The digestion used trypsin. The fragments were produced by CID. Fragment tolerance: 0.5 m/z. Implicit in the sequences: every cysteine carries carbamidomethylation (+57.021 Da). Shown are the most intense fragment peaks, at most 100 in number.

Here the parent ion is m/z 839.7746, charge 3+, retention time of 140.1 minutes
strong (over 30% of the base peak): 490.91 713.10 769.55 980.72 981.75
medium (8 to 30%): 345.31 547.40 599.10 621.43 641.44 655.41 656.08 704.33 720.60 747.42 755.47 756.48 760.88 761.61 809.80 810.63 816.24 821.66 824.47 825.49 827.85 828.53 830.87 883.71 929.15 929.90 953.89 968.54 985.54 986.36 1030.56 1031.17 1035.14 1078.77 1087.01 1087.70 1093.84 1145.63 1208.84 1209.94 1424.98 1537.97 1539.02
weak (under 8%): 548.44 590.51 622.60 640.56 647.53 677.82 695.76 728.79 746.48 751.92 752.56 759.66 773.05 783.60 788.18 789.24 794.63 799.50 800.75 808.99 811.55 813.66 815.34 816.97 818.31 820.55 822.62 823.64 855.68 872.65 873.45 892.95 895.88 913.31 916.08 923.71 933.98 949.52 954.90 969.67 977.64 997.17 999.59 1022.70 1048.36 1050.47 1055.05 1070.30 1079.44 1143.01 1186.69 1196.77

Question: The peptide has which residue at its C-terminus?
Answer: Residue: lysine (K).

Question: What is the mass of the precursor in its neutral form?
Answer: 2516.302 Da = 3 × (m/z − 1.00728).

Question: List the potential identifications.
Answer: IDDNFHIINNLDLPYVYIPTK (almost certain)

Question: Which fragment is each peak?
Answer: [(345.31, "y3"), (490.91, "y8²⁺"), (547.40, "y9²⁺"), (599.10, "b10²⁺"), (621.43, "y5"), (622.60, "y5 M+1"), (655.41, "b11²⁺"), (713.10, "b12²⁺"), (720.60, "y6"), (769.55, "b13²⁺"), (818.31, "b14²⁺"), (855.68, "b7"), (883.71, "y7"), (968.54, "b8"), (969.67, "b8 M+1"), (980.72, "y8"), (981.75, "y8 M+1"), (1030.56, "b17²⁺ or y17²⁺"), (1093.84, "y9"), (1196.77, "b10"), (1208.84, "y10"), (1209.94, "y10 M+1"), (1424.98, "b12"), (1537.97, "b13"), (1539.02, "b13 M+1")]

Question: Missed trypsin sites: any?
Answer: No missed sites.

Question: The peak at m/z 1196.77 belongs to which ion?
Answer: The peak at m/z 1196.77 is the ion b10, which here means the first 10 residues (IDDNFHIINN), charge 1+.